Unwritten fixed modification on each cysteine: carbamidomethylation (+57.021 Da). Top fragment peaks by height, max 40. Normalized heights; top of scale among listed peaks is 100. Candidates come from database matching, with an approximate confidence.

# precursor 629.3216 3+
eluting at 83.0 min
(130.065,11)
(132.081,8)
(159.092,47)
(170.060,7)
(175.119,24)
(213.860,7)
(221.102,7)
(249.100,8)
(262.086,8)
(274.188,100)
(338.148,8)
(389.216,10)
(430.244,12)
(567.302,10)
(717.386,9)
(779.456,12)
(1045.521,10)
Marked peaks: {"274.188": "y(2)+", "159.092": "W immonium", "175.119": "y(1)+", "1045.521": "y(9)+", "389.216": "y(3)+", "567.302": "y(15)+++", "717.386": "y(6)+"}
Candidate: WGSFHLLAEQAEKDVR
P(correct): 90%
Mods: none
Elemental formula: C85H128N24O25
Precursor mass error: -2.8 ppm
Matched intensity: 71%
Cleavages seen: 6 of 15
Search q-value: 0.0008
Residues the ladder does not order: G2-L7, A8-Q10, A11-K13

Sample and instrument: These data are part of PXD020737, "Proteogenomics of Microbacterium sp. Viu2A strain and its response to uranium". The sample under study is from Microbacterium sp. Sample details: strain: Viu2A. The enzyme used for digestion was trypsin. The instrument used was Q Exactive HF.